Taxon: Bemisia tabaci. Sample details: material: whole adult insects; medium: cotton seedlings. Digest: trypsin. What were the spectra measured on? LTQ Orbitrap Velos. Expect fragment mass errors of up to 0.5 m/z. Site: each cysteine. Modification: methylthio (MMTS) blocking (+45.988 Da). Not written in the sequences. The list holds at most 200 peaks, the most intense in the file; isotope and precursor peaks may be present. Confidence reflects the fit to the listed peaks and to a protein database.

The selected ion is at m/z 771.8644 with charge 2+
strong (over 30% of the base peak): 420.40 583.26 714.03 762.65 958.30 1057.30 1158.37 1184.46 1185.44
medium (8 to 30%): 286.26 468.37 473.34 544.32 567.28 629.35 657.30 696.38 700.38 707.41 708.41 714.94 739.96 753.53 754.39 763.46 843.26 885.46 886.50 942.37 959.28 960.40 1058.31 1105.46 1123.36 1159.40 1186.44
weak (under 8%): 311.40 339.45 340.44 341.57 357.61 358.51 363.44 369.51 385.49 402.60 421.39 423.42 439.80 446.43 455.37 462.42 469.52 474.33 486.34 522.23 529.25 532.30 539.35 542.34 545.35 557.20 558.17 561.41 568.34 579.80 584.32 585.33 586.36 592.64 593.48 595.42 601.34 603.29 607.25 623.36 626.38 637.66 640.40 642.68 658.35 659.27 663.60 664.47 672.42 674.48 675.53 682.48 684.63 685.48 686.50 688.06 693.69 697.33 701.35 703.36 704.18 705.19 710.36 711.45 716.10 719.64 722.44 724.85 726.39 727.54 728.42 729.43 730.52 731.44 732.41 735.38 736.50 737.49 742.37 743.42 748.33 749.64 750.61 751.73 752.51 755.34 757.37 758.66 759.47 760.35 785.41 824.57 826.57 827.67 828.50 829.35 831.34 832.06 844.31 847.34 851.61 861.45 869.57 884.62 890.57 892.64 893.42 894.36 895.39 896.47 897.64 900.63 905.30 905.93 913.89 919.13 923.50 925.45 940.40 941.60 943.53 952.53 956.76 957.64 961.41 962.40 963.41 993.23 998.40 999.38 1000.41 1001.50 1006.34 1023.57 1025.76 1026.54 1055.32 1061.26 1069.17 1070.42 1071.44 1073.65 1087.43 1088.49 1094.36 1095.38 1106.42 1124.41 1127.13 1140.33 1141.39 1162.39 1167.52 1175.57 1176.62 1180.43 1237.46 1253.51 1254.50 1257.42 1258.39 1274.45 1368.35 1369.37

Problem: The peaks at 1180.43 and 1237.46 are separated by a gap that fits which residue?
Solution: The difference is 57.03, which corresponds to glycine (G), residue mass 57.02.

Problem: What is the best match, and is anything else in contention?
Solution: VGEVTVDM[+15.9949]IYGGMR (confident, 99%)

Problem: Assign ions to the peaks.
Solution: [(420.40, "y4"), (583.26, "y5"), (696.38, "y6"), (843.26, "y7"), (958.30, "y8"), (1057.30, "y9"), (1158.37, "y10"), (629.35, "y11(2+)"), (286.26, "b3"), (700.38, "b7"), (847.34, "b8"), (1123.36, "b10"), (1180.43, "b11"), (1237.46, "b12"), (567.28, "b6-H2O"), (942.37, "b9-H2O"), (1105.46, "b10-H2O"), (762.65, "prec-H2O(2+)"), (421.39, "y4 M+1"), (568.34, "b6-H2O M+1"), (584.32, "y5 M+1"), (697.33, "y6 M+1"), (701.35, "b7 M+1"), (844.31, "y7 M+1"), (943.53, "b9-H2O M+1"), (959.28, "y8 M+1"), (1058.31, "y9 M+1"), (1106.42, "b10-H2O M+1"), (1124.41, "b10 M+1"), (1159.40, "y10 M+1")]

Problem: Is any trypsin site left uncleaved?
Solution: No, none.

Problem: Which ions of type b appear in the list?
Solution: b3, b7, b8, b10, b11 and b12.